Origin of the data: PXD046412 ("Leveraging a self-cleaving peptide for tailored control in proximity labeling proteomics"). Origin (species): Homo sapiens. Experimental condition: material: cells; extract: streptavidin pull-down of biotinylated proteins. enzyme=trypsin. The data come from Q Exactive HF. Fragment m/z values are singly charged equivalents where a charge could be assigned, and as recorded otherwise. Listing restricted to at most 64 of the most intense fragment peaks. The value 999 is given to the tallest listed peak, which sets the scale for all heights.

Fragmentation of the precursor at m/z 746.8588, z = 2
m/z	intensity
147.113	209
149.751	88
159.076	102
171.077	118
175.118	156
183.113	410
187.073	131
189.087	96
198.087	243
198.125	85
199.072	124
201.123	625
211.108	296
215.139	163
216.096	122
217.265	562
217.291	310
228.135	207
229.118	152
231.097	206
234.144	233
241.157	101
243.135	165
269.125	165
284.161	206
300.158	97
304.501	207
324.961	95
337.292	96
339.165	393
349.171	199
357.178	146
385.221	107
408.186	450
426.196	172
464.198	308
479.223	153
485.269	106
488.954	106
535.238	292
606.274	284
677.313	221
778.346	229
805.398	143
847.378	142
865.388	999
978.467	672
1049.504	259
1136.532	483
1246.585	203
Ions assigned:
- y(1), 147.113
- internal SA, 159.076
- internal ST-H2O, 171.077
- internal AD, 187.073
- internal ST, 189.087
- internal QS-H2O, 198.087
- a(2), 201.123
- b(2)-H2O, 211.108
- internal QS, 216.096
- internal VQ, 228.135
- b(2), 229.118
- y(2), 234.144
- y(7)^2+, 339.165
- y(3), 349.171
- b(3), 357.178
- b(4)-H2O, 426.196
- y(4), 464.198
- y(5), 535.238
- y(6), 606.274
- y(7), 677.313
- y(8), 778.346
- y(9)-H2O, 847.378
- y(9), 865.388
- y(10), 978.467
- y(11), 1049.504
- y(12), 1136.532
- y(13)-H2O, 1246.585
Peptide call: EVQSALSTAAADDSK
ID confidence: confident, 99%
Modified residues: none | Theoretical neutral mass: 1491.7053 Da | Matched intensity: 64% | Bonds covered: 13 of 14 | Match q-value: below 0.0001 | From protein: Chromodomain Y-like protein (CDYL, Q9Y232) | Protein's organism: Homo sapiens | Neutral mass: 1491.703 Da